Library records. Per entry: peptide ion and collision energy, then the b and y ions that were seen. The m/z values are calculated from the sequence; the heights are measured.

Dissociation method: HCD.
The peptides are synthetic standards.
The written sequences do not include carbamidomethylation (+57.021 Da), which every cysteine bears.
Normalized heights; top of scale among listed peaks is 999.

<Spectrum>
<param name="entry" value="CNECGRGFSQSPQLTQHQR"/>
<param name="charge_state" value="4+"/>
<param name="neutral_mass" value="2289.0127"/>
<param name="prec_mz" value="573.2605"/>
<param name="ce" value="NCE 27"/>
<x>175.119 275.081 303.178 335.175 336.518 404.123 440.236 504.273 505.255 547.789 568.295 576.296 611.818 629.639 642.248 655.334 669.343 672.654 710.668 754.804 757.379 782.427 910.485 1007.538</x>
<y>68 143 57 72 52 71 156 600 46 239 277 290 65 500 208 181 307 999 286 133 68 205 56 147</y>
<annotation>"y1" "b2" "y2" "y5^2+" "y8^3+" "b3" "y3" "y8^2+" "y13^3+" "y9^2+" "y4" "y15^3+" "y10^2+" "y16^3+" "b11^2+" "y11^2+" "y5" "y17^3+" "y18^3+" "b13^2+" "y13^2+" "y6" "y7" "y8"</annotation>
</Spectrum>

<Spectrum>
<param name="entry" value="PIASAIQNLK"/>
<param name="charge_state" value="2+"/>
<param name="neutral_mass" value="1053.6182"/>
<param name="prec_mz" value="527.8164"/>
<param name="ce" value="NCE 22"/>
<x>147.113 211.144 260.197 282.181 369.213 374.240 422.748 440.250 502.298 553.334 615.382 681.393 686.420 773.452 795.436 844.489 908.520 957.573</x>
<y>59 556 22 212 66 34 16 83 77 44 130 24 76 236 21 999 24 100</y>
<annotation>"y1" "b2" "y2" "b3" "b4" "y3" "y8^2+" "b5" "y4" "b6" "y5" "b7" "y6" "y7" "b8" "y8" "b9" "y9"</annotation>
</Spectrum>

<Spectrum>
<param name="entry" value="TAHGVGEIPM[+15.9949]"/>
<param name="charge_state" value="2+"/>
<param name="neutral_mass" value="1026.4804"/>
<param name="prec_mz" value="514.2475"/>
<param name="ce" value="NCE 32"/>
<x>166.053 263.106 310.151 367.172 376.190 431.725 466.241 523.262 652.305 765.389</x>
<y>160 999 63 59 17 7 95 35 360 200</y>
<annotation>"y1" "y2" "b3" "b4" "y3" "b9^2+" "b5" "b6" "b7" "b8"</annotation>
</Spectrum>